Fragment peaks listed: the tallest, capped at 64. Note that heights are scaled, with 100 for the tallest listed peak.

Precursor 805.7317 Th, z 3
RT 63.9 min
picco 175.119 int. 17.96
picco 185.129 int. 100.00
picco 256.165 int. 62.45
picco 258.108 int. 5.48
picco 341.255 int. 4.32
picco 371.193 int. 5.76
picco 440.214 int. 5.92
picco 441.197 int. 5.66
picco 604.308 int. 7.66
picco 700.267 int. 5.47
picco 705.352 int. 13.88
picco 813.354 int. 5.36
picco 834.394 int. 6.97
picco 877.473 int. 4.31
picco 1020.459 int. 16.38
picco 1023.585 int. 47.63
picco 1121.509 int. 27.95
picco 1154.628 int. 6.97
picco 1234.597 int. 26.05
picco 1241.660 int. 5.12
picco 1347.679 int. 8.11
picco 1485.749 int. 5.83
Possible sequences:
1. ALAIC[Carbamidomethyl]TVSDHIITGEETTAQER, probability 0.65
2. ALAIC[Carbamidomethyl]TVSDHILTGEETTAQER, probability 0.20
Mass alone cannot separate the I and L versions.
Observed mass: 2414.173 Da
Explained peaks for the leading candidate: y1 (175.119); b2 (185.129); b3 (256.165); QE internal (258.108); y5 (604.308); y6 (705.352); y7 (834.394); y9 (1020.459); y10 (1121.509); y11 (1234.597); y12 (1347.679)

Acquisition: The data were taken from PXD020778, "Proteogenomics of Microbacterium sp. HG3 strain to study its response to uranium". The sample under study is from Microbacterium sp. Digestion of the proteins employed trypsin. For these measurements the instrument was Q Exactive HF.